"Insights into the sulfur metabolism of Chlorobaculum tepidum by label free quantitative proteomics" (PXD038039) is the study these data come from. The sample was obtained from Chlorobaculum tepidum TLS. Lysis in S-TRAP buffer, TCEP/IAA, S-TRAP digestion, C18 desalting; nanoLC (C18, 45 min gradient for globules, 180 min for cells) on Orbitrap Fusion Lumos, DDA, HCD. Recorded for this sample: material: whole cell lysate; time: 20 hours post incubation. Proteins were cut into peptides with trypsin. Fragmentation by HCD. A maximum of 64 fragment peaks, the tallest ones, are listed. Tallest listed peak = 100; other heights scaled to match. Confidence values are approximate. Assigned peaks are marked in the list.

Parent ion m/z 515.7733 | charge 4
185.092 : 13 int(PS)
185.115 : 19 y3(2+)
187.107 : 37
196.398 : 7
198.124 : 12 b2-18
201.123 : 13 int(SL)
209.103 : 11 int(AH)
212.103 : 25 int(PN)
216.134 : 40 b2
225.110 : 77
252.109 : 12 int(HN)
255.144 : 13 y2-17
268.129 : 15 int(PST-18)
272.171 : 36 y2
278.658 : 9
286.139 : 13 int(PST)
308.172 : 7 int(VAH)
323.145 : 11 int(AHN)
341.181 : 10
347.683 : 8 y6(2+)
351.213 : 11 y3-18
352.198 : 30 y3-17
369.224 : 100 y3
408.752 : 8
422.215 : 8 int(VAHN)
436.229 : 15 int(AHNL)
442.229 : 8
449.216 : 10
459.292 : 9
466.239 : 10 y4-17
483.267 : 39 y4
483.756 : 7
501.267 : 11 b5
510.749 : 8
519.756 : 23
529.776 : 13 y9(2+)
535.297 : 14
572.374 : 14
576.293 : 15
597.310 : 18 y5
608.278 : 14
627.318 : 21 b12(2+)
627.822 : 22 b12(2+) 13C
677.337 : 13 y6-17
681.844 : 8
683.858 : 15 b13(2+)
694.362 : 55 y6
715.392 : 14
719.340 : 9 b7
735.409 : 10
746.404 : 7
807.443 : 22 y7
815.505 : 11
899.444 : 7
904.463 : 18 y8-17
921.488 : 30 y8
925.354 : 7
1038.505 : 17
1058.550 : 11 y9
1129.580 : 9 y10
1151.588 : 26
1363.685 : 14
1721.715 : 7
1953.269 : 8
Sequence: SKPSTMSLVAHNLPNNPPR
Posterior probability: 0.99
Runners-up: none found
Modifications: none | Formula: C88H146N28O27S | Calculated mass: 2059.0633 Da | Precursor error: +0.4 ppm | Intensity explained: 64% | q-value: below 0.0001 | Protein match: Sulfite reductase, dissimilatory-type, beta subunit (dsrB-1, Q8KE39) | Location: 273-291 | Observed mass: 2059.064 Da